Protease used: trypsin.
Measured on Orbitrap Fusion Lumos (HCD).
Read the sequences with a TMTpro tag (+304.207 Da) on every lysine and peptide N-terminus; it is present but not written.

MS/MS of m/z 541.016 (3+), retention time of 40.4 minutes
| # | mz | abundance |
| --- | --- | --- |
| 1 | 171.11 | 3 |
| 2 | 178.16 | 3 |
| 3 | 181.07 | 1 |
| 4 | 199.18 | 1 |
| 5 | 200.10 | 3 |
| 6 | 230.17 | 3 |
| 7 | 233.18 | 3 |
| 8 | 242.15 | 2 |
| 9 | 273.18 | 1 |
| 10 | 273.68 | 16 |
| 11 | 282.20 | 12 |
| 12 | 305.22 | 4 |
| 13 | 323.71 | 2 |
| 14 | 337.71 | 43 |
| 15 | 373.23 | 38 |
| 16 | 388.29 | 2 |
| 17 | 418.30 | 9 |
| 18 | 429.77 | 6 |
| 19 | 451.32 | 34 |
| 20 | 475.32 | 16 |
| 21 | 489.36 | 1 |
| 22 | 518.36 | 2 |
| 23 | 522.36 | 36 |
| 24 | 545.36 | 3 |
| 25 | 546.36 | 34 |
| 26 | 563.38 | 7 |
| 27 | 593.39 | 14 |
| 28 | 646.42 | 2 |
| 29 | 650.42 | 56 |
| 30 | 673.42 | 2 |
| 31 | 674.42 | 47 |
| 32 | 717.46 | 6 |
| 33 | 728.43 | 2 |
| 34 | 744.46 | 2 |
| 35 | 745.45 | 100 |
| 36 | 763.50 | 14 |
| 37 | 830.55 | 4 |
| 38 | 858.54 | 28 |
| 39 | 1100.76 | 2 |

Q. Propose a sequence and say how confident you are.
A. LGAQALLGAAK (confidence 99%)

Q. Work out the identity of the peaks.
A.
171.11: int LG
200.10: int AQ
242.15: int LGA
305.22: intact tag
418.30: b1
451.32: y1
475.32: b2
518.36: a3
522.36: y2
546.36: b3
593.39: y3
646.42: a4
650.42: y4
674.42: b4
717.46: a5
728.43: b5-NH3
745.45: b5
763.50: y5
858.54: b6

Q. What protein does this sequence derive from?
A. Pyrroline-5-carboxylate reductase 1, mitochondrial (PYCR1, P32322), residues 205 to 215; the same sequence is also encoded elsewhere (other genes: 1).

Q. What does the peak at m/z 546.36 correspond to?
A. The signal at m/z 546.36 corresponds to b3, namely the first 3 residues (LGA), charge 1+.

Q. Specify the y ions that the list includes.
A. y1, y2, y3, y4 and y5.

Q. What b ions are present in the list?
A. b1, b2, b3, b4, b5 and b6.